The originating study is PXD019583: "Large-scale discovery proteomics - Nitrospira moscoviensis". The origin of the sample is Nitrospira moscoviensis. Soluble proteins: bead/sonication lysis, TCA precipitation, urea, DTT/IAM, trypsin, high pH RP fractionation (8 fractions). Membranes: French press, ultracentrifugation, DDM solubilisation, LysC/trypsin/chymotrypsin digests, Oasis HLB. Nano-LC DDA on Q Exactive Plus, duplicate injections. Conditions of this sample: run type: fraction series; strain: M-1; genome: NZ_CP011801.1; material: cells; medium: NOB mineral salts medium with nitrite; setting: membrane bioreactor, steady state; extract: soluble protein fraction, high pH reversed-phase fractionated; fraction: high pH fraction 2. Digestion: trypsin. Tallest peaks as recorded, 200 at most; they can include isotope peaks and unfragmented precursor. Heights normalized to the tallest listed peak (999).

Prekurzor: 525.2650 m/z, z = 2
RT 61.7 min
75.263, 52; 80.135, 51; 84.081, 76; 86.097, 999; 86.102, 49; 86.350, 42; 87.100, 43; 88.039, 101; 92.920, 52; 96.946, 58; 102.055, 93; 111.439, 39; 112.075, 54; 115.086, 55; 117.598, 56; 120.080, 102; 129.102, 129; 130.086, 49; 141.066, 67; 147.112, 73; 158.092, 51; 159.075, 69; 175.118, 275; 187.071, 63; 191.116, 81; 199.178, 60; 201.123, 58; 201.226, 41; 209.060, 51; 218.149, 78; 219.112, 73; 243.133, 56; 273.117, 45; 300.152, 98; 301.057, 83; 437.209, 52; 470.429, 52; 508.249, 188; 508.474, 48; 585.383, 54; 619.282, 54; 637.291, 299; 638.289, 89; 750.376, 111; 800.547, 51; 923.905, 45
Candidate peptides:
#1 ADLIEAFDR, probability 99%
Modifications: none
Error: -3.3 ppm
Matched intensity: 66%
Cleavages seen: 6 of 8
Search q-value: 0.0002
Species: Nitrospira moscoviensis
Matched peaks: 175.12 = y1 | 437.21 = y3 | 508.25 = y4 | 637.29 = y5 | 750.38 = y6 | 187.07 = b2 | 300.15 = b3 | 158.09 = y1-NH3 | 273.12 = y2-NH3 | 619.28 = y5-H2O | 159.08 = a2 | 191.12 = AF-CO internal | 219.11 = AF internal | 243.13 = IE internal | 86.10 = immonium L/I | 88.04 = immonium D | 102.06 = immonium E | 120.08 = immonium F | 87.10 = immonium L/I isotope | 638.29 = y5 isotope